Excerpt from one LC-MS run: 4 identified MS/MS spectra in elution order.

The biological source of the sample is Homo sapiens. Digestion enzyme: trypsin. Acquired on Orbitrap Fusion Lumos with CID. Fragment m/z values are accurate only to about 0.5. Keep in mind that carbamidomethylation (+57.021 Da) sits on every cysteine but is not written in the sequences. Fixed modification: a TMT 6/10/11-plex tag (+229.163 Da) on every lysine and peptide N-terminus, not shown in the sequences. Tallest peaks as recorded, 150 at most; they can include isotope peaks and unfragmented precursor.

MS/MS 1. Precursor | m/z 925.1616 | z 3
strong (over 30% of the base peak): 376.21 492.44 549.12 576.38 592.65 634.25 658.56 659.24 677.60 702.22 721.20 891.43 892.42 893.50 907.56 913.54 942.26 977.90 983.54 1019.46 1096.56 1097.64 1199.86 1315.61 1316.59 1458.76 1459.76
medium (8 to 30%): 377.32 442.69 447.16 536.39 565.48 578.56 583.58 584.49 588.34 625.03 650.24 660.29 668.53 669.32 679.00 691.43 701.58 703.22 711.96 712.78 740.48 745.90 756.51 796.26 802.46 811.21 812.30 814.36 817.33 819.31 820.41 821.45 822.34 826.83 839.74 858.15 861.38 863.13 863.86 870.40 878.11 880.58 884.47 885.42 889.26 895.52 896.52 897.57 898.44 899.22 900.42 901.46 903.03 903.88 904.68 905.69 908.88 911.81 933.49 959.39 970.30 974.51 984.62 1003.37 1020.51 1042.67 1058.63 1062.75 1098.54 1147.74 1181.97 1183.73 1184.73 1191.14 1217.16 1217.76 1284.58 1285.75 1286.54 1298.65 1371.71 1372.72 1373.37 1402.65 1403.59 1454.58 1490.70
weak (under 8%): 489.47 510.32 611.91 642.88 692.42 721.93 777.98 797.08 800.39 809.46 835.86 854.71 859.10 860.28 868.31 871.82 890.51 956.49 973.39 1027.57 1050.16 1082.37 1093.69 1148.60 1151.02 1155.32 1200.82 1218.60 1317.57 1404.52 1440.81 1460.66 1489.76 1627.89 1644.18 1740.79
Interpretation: LGSTAPQVLSTSSPAQQAEN(+0.98)EAK 98%
Elemental formula: C112[13C]8H199N29[15N]2O43 | Backbone bonds with an ion: 18 of 22 | Source protein: NSFL1 cofactor p47 (NSFL1C, Q9UNZ2) | Taxon: Homo sapiens | Order not shown by the fragments: L1-T4, P14-A15
Ion assignments: 376.21: y1, 377.32: y1 iso1, 447.16: y2, 492.44: b8 2+, 510.32: y7 2+, 576.38: y3, 588.34: b4, 642.88: b11 2+, 658.56: y10 2+, 659.24: b5, 660.29: b5 iso1, 677.60: b12-H2O 2+, 691.43: y4, 692.42: y4 iso1, 702.22: y11 2+, 756.51: b6, 814.36: b15 2+, 820.41: y5, 878.11: b16 2+, 884.47: b7, 885.42: b7 iso1, 891.43: y6, 942.26: b17 2+, 977.90: b18 2+, 983.54: b8, 984.62: b8 iso1, 1019.46: y7, 1020.51: y7 iso1, 1093.69: y19 2+, 1096.56: b9, 1183.73: b10, 1184.73: b10 iso1, 1199.86: b22 2+, 1315.61: y10, 1316.59: y10 iso1, 1371.71: b12, 1372.72: b12 iso1, 1402.65: y11, 1403.59: y11 iso1, 1440.81: b13-H2O, 1458.76: b13, 1489.76: y12

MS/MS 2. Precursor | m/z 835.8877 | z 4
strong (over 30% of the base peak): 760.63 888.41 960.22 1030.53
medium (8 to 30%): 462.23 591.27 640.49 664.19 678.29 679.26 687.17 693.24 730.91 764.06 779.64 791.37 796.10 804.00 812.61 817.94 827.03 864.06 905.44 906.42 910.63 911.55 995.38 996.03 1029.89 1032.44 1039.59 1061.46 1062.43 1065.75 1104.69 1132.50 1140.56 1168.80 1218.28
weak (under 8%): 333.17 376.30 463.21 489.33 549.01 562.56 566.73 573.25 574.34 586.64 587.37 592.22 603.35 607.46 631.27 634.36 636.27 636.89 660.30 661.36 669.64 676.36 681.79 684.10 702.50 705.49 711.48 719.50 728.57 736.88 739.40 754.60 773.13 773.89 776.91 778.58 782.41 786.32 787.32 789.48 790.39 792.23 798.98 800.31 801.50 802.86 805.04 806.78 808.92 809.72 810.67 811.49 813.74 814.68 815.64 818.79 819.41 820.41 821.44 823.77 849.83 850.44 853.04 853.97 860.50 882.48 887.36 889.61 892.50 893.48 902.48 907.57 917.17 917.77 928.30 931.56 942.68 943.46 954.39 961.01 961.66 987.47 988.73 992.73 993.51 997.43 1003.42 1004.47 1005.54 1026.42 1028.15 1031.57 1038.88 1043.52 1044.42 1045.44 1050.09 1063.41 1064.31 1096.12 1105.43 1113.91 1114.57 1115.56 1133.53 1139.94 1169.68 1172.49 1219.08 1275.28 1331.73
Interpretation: EPGGGSFRDDDDINDVASMAGVNLSEESAR with an M+1 precursor 99%
Elemental formula: C133[13C]4H216N39[15N]O55S | Backbone bonds with an ion: 12 of 29 | Source protein: Transcription initiation factor TFIID subunit 4 (TAF4, O00268) | Taxon: Homo sapiens | Order not shown by the fragments: E1-I13, N14-D15, S18-A20, S28-R30
Ion assignments: 333.17: y3, 462.23: y4, 463.21: y4 iso1, 591.27: y5, 592.22: y5 iso1, 678.29: y6, 679.26: y6 iso1, 760.63: y15 2+, 791.37: y7, 792.23: y7 iso1, 796.10: b13 2+, 888.41: y8-NH3, 889.61: y8-NH3 iso1, 905.44: y8, 906.42: y8 iso1, 910.63: b15 2+, 960.22: b16 2+, 995.38: b17 2+, 1004.47: y9, 1005.54: y9 iso1, 1061.46: y10, 1062.43: y10 iso1, 1104.69: y21 2+ or b19 2+, 1132.50: y11 or b9, 1168.80: b21 2+, 1218.28: b22 2+

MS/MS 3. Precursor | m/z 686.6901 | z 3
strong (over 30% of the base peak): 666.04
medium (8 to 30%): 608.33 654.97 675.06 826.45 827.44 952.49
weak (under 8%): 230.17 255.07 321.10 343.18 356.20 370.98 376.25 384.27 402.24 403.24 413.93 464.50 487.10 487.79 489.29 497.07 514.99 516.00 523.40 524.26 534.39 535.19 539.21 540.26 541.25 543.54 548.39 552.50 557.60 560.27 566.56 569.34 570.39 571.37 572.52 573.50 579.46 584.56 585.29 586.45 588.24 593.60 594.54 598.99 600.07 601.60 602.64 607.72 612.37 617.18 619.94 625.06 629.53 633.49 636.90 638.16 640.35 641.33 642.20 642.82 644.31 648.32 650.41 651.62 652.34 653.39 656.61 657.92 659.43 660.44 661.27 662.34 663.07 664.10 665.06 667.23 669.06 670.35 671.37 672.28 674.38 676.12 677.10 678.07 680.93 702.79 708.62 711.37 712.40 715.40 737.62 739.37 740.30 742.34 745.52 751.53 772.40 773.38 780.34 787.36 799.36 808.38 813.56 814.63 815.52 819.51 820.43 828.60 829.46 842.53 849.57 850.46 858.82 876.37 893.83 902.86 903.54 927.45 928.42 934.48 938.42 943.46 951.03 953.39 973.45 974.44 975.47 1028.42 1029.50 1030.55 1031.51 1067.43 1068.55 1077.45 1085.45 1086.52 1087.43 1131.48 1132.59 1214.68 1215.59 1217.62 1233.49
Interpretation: LPEAADFGTTSSLHFVH 99%
Elemental formula: C91[13C]4H141N22[15N]O28 | Backbone bonds with an ion: 12 of 16 | Source protein: G-rich sequence factor 1 (GRSF1, Q12849) | Taxon: Homo sapiens | Order not shown by the fragments: P2-E3, D6-F7, T10-S11, F15-V16
Ion assignments: 343.18: b1, 402.24: y3, 514.99: y9 2+, 539.21: y4, 569.34: b3, 640.35: b4, 652.34: y5, 674.38: y12 2+, 711.37: b5, 712.40: b5 iso1, 739.37: y6, 826.45: y7 or b6, 927.45: y8, 952.49: b16 2+, 973.45: b7, 1030.55: b8, 1031.51: b8 iso1, 1085.45: y10

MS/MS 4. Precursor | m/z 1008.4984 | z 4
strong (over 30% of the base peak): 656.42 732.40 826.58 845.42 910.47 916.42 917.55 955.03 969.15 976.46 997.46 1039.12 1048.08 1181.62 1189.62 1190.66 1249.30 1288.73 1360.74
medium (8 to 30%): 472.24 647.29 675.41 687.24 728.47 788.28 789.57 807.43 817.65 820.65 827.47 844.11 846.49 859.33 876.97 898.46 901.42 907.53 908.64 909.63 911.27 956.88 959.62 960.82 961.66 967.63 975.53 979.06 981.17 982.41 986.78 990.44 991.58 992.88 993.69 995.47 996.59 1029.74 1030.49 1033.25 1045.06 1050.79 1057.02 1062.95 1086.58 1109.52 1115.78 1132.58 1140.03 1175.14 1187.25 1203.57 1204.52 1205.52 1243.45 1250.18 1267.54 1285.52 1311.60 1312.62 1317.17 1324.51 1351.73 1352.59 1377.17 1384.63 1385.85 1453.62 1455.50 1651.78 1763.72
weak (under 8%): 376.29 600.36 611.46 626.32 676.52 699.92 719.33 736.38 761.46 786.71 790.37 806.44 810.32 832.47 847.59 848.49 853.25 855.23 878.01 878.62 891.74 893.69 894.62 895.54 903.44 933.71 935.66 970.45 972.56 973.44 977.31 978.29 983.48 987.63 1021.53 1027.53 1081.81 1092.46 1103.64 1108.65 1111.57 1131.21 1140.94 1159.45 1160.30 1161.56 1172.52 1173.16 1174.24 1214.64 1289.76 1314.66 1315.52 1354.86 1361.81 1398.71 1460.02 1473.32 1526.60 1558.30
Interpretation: ALASIYSPDHSSNNFSSSPSTPVGSPQGLAGTSQWPR(+14.02) 85%
Elemental formula: C173[13C]4H269N48[15N]O59 | Backbone bonds with an ion: 17 of 36 | Source protein: Transcription factor E2-alpha (TCF3, P15923) | Taxon: Homo sapiens | Order not shown by the fragments: A1-Y6, P8-N14, F15-S18, P19-S20, P22-V23, G28-L29, W35-R37
Ion assignments: 472.24: y3, 600.36: y4, 656.42: y12 2+, 687.24: y5, 728.47: y14 2+, 788.28: y6, 826.58: y16 2+, 844.11: b14 2+, 845.42: y7, 846.49: y7 iso1, 848.49: b6, 876.97: y17 2+, 898.46: y8-H2O, 916.42: y8, 917.55: b15 2+ or b7-H2O, 935.66: b7, 969.15: y19 2+, 1039.12: b18-H2O 2+, 1048.08: b18 2+, 1086.58: y10, 1140.03: b20 2+, 1173.16: y23 2+, 1181.62: b21-H2O 2+, 1190.66: b21 2+, 1214.64: y11, 1288.73: b23 2+, 1311.60: y12, 1312.62: y12 iso1, 1317.17: b24 2+, 1351.73: b25-H2O 2+, 1360.74: b25 2+, 1398.71: y13, 1455.50: y14, 1473.32: b27 2+, 1558.30: b29 2+, 1651.78: y16